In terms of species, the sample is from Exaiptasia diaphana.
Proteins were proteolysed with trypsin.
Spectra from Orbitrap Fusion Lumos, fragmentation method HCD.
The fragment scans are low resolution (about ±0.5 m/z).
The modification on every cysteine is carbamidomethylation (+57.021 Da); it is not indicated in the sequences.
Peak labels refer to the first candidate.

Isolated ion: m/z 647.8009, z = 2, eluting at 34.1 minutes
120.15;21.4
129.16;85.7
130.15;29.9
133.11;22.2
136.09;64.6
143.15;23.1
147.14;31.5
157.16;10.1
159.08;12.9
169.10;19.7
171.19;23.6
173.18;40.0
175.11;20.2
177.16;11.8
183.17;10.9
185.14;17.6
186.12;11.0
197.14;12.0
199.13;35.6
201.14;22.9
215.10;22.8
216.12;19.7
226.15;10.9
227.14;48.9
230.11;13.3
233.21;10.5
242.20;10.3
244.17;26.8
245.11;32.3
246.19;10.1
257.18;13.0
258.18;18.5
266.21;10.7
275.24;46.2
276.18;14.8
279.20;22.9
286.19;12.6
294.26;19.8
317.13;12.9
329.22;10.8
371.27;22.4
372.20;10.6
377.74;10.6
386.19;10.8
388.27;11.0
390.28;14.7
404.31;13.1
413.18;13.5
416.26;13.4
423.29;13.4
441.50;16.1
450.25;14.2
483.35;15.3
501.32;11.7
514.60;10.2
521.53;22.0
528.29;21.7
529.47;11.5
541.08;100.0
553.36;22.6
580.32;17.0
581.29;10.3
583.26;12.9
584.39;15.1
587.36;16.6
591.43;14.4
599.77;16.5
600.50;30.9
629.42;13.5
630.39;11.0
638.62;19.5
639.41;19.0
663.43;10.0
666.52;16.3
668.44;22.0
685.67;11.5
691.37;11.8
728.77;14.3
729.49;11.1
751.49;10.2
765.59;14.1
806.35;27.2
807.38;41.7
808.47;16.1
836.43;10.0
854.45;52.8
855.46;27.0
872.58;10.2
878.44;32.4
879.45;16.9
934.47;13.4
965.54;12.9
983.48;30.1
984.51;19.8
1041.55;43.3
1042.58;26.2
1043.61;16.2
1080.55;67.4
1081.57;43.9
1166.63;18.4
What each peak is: {"147.14": "y1 +K", "275.24": "y2 +K", "390.28": "y3 +D", "553.36": "y4 +Y", "668.44": "y5 +D", "854.45": "y6 +W", "983.48": "y7 +E", "1080.55": "y8 +P", "541.08": "y8^2+", "591.43": "y9^2+ +T", "215.10": "b2 +[+42.0106]-AT", "129.16": "y1-18", "258.18": "y2-17", "836.43": "y6-18", "197.14": "b2-18", "294.26": "b3-18", "423.29": "b4-18", "136.09": "imm(Y)", "159.08": "imm(W)", "855.46": "y6 isotope", "984.51": "y7 isotope", "1081.57": "y8 isotope"}
Ranked matches:
1. [+42.0106]-ATPEWDYDKK | secure, 99%
Monoisotopic mass: 1293.5877 Da; Precursor error: -0.4 ppm; Explained intensity: 35%; Neutral mass: 1293.587 Da; Order taken from the database: none